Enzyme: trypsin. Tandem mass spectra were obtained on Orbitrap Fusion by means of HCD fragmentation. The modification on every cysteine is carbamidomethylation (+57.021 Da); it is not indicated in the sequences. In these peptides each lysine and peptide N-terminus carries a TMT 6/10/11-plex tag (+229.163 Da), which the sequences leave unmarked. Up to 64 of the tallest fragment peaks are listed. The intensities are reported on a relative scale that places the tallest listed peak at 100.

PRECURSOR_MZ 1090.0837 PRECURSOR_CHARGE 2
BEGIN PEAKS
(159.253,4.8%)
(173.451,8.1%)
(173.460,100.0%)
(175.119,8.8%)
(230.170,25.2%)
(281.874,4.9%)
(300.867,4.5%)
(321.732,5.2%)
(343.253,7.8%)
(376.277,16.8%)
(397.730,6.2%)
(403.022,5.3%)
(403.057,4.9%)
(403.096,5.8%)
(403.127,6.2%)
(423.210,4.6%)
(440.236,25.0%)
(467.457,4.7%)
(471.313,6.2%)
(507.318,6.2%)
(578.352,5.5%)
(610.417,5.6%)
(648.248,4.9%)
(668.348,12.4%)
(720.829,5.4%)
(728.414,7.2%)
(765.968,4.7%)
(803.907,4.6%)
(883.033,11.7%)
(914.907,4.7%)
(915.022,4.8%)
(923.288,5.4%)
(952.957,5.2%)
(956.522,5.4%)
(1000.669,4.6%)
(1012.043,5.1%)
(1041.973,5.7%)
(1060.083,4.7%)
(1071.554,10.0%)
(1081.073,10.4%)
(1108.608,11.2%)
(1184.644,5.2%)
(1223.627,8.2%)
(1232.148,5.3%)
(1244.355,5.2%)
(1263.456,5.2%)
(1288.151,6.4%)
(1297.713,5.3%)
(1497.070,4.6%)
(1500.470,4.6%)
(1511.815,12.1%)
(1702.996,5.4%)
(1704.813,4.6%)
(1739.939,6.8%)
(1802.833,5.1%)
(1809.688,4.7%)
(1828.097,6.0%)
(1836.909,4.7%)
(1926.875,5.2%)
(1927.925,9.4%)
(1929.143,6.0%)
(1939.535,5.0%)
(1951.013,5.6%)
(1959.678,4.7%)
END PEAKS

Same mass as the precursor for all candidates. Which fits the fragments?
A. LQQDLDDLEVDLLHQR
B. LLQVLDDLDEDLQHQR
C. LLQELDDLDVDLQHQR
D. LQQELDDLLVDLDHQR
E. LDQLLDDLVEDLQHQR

D, peptide LQQELDDLLVDLDHQR. Count of matched b and y ions: 6 for A, 5 for B, 5 for C, 15 for D and 5 for E.

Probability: 99%
Matched peaks: y1 175.119; y3 440.236; y5 668.348; y9 1108.608; y10 1223.627; y15 1836.909; b1 343.253; b2 471.313; b4 728.414; b6 956.522; b7 1071.554; b8 1184.644; b9 1297.713; b11 1511.815; b13 1739.939; y3-NH3 423.210; parent-H2O²⁺ 1081.073; intact tag 230.170